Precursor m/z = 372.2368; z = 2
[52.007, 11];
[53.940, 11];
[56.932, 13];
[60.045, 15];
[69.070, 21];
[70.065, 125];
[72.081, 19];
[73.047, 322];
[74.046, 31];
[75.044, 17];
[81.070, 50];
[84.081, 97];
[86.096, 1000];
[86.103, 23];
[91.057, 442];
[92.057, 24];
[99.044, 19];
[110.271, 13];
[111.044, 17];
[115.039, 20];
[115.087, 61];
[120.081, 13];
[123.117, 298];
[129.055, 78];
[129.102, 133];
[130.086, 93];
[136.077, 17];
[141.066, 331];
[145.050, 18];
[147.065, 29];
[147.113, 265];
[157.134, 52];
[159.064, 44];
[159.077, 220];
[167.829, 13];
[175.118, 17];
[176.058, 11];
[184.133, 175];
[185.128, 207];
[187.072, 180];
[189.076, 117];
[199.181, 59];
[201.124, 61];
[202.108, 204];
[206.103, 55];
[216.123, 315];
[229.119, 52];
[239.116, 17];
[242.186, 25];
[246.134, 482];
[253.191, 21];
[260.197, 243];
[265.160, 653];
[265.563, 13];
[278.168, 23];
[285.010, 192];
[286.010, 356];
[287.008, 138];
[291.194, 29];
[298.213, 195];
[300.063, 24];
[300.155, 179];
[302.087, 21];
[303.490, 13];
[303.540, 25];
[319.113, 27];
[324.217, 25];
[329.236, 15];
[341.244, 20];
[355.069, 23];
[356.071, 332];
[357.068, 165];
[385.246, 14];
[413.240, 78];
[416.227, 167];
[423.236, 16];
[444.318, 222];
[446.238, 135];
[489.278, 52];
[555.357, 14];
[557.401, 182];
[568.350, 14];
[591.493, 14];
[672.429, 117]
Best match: ADIALIK, tentative, 40%; or ADIALLK, tentative, 40%; or ADIAILK, doubtful, 15%
The I/L forms fit the peaks equally well.
Peak labels (first sequence): y1 +K 147.11, y2 +I 260.20, y4 +AL 444.32, y5 +I 557.40, y6 +D 672.43, b2 +AD 187.07, b3 +I 300.16, y1-H2O 129.10, y1-NH3 130.09, y2-H2O 242.19, a2 159.08, int IAL 298.21, int DIAL 413.24, Imm-K-NH3 84.08, Imm-L/I 86.10

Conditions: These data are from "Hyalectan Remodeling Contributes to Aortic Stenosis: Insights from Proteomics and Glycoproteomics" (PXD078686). The specimen is from Homo sapiens. Conditions of this sample: material: aortic valve leaflet; extract: 4 M guanidine hydrochloride extract (core matrisome), deglycosylated. Enzyme used for proteolysis: trypsin. Spectra from Q Exactive HF, fragmentation method HCD.